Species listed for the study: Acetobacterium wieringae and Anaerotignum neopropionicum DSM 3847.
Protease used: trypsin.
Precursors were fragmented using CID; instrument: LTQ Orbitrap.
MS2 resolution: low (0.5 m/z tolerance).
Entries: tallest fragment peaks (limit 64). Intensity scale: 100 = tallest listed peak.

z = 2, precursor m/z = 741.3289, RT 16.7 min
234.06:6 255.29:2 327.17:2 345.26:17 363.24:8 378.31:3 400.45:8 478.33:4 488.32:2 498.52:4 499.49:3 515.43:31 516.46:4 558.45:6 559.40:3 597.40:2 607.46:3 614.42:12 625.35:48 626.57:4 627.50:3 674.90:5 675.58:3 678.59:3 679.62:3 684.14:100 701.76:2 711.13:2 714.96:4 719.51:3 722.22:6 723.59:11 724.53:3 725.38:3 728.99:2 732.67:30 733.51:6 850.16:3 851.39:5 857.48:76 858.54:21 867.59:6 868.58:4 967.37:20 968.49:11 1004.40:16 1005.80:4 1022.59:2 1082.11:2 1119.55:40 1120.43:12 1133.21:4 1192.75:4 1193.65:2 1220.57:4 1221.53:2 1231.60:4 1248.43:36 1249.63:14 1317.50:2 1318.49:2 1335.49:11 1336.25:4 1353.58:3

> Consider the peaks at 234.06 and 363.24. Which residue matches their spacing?
Taking the difference yields 129.18, in agreement with glutamate (E), residue mass 129.04.

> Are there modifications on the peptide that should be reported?
The answer is no.

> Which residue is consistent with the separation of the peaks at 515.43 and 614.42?
The step is 98.99; valine (V) has residue mass 99.07 and matches it.

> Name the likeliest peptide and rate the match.
DRQDVQDFDESK
Estimated probability: 0.99

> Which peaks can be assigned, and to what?
684.14  y11++
857.48  b7
625.35  y5
1119.55  b9
1248.43  b10
515.43  b4
732.67  prec-H2O++
858.54  b7 isotope
967.37  y8
345.26  y3-H2O
1004.40  b8
1249.63  b10 isotope
1120.43  b9 isotope
614.42  b5
1335.49  b11
968.49  y8 isotope
363.24  y3
400.45  b3
722.22  y6-H2O
234.06  y2
851.39  y7-NH3
478.33  y4
516.46  b4 isotope
1231.60  b10-NH3
1220.57  a10
607.46  y5-H2O
255.29  b2-NH3
1318.49  b11-NH3
1317.50  b11-H2O
597.40  b5-NH3

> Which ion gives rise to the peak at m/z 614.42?
m/z 614.42 is due to b5, that is, the first 5 residues (DRQDV), charge 1+.

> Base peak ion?
What appears at m/z 684.14 is y11++, namely the last 11 residues (RQDVQDFDESK), charge 2+.